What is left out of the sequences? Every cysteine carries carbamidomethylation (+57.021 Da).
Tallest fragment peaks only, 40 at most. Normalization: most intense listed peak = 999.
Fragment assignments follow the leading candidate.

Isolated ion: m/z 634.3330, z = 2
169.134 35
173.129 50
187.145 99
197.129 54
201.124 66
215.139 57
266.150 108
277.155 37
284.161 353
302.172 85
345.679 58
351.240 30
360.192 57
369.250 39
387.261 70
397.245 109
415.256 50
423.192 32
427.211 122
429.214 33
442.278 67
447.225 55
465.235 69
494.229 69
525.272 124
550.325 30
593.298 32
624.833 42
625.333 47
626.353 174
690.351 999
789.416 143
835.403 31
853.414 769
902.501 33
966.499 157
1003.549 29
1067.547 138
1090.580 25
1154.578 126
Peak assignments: 423.192 y3, 494.229 y4, 593.298 y5, 690.351 y6, 345.679 y6++, 853.414 y7, 427.211 y7++, 966.499 y8, 1067.547 y9, 1154.578 y10, 201.124 b2, 302.172 b3, 415.256 b4, 626.353 y6-CH4SO, 789.416 y7-CH4SO, 835.403 y7-H2O, 902.501 y8-CH4SO, 1003.549 y9-CH4SO, 525.272 y9-H2O++, 1090.580 y10-CH4SO, 284.161 b3-H2O, 397.245 b4-H2O, 173.129 a2, 387.261 a4, 625.333 parent-H2O++, 169.134 PV-CO internal, 187.145 TI-CO internal, 197.129 PV internal, 215.139 TI internal, 277.155 IY internal, 360.192 YPV internal, 465.235 STIY internal
Top candidate: ISTIYPVAM(ox)EK
Match probability: 99%
Mods: oxidation on M9
Elemental formula: C57H94N12O18S
Calculated monoisotopic mass: 1266.6530 Da
Precursor mass error: -1.2 ppm
Cleavages seen: 8 of 10
Measured neutral mass: 1266.651 Da

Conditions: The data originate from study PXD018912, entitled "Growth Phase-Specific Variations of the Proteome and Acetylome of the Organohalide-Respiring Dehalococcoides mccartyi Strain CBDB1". The origin of the sample is Dehalococcoides mccartyi CBDB1. Conditions of this sample: strain: CBDB1; material: cells; medium: carbonate-buffered synthetic medium with acetate, hydrogen and 1,2,3-trichlorobenzene. Protease used: trypsin.